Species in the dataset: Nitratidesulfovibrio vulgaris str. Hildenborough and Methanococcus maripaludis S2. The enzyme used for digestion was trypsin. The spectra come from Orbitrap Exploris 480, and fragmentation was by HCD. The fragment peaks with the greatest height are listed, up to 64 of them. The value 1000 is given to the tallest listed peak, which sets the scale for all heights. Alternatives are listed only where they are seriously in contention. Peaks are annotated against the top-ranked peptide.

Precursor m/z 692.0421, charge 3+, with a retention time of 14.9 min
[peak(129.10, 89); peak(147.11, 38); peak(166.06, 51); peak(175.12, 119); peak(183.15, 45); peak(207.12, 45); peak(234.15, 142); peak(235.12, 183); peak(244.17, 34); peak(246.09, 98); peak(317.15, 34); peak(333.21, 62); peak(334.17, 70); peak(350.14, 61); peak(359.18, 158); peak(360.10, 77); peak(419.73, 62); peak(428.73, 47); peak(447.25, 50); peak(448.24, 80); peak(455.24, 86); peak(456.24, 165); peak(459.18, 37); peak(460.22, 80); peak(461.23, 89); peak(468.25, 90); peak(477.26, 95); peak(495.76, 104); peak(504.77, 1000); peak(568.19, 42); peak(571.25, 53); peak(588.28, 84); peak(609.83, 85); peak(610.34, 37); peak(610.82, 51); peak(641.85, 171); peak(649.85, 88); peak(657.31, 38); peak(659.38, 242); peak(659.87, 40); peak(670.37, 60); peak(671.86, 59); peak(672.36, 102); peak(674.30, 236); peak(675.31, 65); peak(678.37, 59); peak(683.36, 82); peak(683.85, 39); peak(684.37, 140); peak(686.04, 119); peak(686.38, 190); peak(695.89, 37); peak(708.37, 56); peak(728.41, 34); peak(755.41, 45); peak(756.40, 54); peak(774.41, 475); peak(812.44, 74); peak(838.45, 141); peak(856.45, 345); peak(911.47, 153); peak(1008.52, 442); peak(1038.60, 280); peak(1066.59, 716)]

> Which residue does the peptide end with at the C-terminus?
R = arginine.

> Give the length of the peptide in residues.
The peptide is 19 residues long.

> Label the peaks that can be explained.
y1 175.12, y6 659.38, y7 774.41, y8 911.47, y8^2 456.24, y9 1008.52, y9^2 504.77, y11^2 609.83, b6 684.37, b7 755.41, b8 856.45, b8^2 428.73, b9^2 477.26, b10 1066.59, b13^2 708.37, y7-18 756.40, y9-18^2 495.76, b6-17^2 334.17, b8-18 838.45, b8-18^2 419.73, b9-18^2 468.25, b12-18^2 641.85, a10 1038.60, parent-18^3 686.04, internal PH-28 207.12, internal PH 235.12, internal PHD 350.14, parent-18^3+i 686.38

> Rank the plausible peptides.
IGRIEDATPIPHDGTTPKR
Certainty: 99%
Other contenders: none close